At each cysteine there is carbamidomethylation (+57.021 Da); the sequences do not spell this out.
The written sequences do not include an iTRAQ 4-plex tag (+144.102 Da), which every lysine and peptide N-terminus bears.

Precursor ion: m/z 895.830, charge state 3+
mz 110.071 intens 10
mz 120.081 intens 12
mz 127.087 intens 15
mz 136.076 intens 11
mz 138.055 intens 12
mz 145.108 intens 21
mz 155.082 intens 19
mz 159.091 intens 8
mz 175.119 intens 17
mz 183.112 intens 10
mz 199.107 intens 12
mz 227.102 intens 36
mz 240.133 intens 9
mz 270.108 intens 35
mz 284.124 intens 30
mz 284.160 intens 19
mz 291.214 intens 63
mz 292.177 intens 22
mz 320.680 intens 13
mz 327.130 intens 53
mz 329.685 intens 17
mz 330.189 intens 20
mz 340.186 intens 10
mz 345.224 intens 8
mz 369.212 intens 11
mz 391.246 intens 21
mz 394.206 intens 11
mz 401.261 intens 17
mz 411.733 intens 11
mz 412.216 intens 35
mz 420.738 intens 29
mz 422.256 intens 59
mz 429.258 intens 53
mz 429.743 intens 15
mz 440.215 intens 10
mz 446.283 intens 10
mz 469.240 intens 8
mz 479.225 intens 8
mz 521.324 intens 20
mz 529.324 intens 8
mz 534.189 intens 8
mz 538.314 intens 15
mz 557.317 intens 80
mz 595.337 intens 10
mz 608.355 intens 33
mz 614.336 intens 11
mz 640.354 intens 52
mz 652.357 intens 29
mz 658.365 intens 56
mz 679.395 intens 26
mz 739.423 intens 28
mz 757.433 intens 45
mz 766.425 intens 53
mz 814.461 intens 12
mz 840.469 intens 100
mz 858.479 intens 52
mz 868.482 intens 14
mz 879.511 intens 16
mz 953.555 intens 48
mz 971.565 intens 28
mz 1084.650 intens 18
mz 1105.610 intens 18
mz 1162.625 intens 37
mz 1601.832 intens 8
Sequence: AGGVQTVTLIPGDGIGPEISASVMK (almost certain)
Modifications: only the fixed ones
Calculated mass: 2684.4662 Da
Explained intensity: 73%
Bonds covered: 17 of 24
From protein: Isocitrate dehydrogenase [NAD] subunit alpha, mitochondrial (Idh3a, Q9D6R2)
Precursor neutral mass: 2684.468 Da
Stretches of unproven order: A1-G3, P11-I15, P17-E18
What each peak is: y1 291.214, y2 422.256, y3 521.324, y4 608.355, y5 679.395, y6 766.425, y7 879.511, y9 1105.610, y10 1162.625, y15 1601.832, b3 330.189, b4 429.258, b5 557.317, b6 658.365, b7 757.433, b8 858.479, b9 971.565, b10 1084.650, b6-H2O 640.354, b7-H2O 739.423, b8-H2O 840.469, b9-H2O 953.555, a4 401.261, a5 529.324, int PG-CO 127.087, int PG 155.082, int PE-CO 199.107, int PE 227.102, int PGD 270.108, int GPE 284.124, int PGDG 327.130, int PEI 340.186, int PGDGI 440.215, tag ion 145.108

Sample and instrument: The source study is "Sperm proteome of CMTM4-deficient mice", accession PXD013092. The origin of the sample is Mus musculus. Sample details: material: sperm; itraq mix: Cmtm4 knockout and wild type. Protease used: trypsin. Instrument | Q Exactive.